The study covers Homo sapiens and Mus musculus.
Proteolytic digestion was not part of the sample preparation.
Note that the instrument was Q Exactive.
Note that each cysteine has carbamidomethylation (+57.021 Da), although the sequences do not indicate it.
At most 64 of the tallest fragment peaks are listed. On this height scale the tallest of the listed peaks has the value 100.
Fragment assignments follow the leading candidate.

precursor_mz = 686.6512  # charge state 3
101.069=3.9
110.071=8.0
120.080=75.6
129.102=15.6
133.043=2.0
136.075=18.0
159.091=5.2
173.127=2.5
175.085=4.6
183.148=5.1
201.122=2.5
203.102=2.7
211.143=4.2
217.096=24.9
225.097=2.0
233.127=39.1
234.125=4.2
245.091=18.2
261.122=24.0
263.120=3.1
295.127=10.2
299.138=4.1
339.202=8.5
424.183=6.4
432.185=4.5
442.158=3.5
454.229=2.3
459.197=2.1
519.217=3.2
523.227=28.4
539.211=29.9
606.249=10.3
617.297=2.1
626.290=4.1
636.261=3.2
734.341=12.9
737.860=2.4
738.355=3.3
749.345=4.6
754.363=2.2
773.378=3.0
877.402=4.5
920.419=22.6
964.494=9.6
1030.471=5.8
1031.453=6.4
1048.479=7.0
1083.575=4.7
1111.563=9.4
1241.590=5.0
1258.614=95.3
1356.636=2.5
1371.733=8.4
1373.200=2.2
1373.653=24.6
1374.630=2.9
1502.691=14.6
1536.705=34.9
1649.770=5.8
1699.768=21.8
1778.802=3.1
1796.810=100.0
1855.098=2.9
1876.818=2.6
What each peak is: 1796.810: y(14) | 1258.614: y(10) | 120.080: Imm-F | 233.127: int. PY-CO | 1536.705: y(12) | 539.211: int. PYYD | 261.122: int. PY | 920.419: y(7) | 1699.768: y(13) | 245.091: b(2)-NH3 | 136.075: Imm-Y | 734.341: y(6) | 606.249: y(5) | 295.127: y(2) | 339.202: int. PLQ | 110.071: Imm-H | 1048.479: y(8) | 1031.453: y(8)-NH3 | 424.183: int. PYY | 1030.471: y(8)-H2O | 159.091: Imm-W | 183.148: int. PL-CO | 1241.590: y(10)-NH3 | 749.345: int. PYYDPL | 432.185: y(3) | 234.125: a(2) | 211.143: int. PL | 101.069: Imm-Q | 442.158: int. YYD | 636.261: int. PYYDP | 519.217: y(4) | 1778.802: y(14)-H2O | 454.229: int. DPLQ | 459.197: int. SSHF | 225.097: int. SH
Proposed peptide: FNPYYDPLQWKSSHFE
Match probability: 0.99
Modified residues: none; Formula: C99H128N22O27; Calculated mass: 2056.9319 Da; Mass error: -0.1 ppm; Share of listed intensity explained: 75%; Bond coverage: 11 of 15; Source protein: Secretogranin-1 (CHGB, P05060); Location: 522-537; Protein's organism: Homo sapiens; Order not shown by the fragments: F1-N2, Y5-D6, P7-L8, F15-E16